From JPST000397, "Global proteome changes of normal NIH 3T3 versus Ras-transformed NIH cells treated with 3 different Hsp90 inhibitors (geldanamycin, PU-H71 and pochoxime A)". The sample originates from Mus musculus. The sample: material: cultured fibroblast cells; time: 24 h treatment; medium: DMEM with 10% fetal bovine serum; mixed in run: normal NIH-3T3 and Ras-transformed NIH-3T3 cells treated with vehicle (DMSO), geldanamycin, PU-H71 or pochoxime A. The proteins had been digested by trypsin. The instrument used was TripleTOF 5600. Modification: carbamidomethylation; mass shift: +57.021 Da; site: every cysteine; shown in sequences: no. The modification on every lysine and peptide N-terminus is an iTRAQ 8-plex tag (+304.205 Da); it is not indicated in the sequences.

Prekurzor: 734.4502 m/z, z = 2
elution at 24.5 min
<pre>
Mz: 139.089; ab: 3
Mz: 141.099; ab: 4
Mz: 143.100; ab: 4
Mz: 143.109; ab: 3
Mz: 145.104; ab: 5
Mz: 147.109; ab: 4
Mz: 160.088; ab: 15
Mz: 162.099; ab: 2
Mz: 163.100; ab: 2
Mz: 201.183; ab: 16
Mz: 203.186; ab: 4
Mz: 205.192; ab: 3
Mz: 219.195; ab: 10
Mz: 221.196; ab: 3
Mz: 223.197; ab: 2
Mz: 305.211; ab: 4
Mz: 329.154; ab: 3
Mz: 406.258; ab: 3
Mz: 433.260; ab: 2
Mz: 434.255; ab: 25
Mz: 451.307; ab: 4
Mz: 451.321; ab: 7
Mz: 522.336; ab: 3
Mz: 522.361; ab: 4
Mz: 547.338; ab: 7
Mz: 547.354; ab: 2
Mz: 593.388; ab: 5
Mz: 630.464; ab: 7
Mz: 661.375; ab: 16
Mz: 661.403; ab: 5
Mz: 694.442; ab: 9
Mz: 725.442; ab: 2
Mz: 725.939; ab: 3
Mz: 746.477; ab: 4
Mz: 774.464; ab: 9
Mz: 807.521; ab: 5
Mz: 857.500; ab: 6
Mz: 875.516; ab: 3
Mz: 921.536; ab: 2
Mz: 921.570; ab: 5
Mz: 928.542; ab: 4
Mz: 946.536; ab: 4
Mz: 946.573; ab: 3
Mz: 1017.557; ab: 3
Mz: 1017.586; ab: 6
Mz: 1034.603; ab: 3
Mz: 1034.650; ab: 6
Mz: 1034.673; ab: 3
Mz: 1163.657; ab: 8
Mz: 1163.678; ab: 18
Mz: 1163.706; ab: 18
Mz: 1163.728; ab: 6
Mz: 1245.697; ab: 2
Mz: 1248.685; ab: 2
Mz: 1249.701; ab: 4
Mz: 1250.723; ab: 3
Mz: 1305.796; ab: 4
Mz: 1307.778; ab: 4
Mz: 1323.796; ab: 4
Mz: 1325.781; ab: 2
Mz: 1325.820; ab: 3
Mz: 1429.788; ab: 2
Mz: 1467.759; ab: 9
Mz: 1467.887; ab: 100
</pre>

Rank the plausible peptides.
ELNITAAK
Conf.: very strong

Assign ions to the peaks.
mz,ion
305.211,whole tag
406.258,a1
434.255,b1
451.321,y1
522.361,y2
547.338,b2
593.388,y3
661.375,b3
694.442,y4
725.442,p-H2O++
725.939,p-NH3++
774.464,b4
807.521,y5
857.500,b5-H2O
875.516,b5
921.570,y6
928.542,b6-H2O
946.536,b6
1017.586,b7
1034.650,y7

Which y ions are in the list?
y1, y2, y3, y4, y5, y6 and y7.

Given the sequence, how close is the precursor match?
The theoretical value, m/z 734.4532, yields a relative error of -4.1 ppm.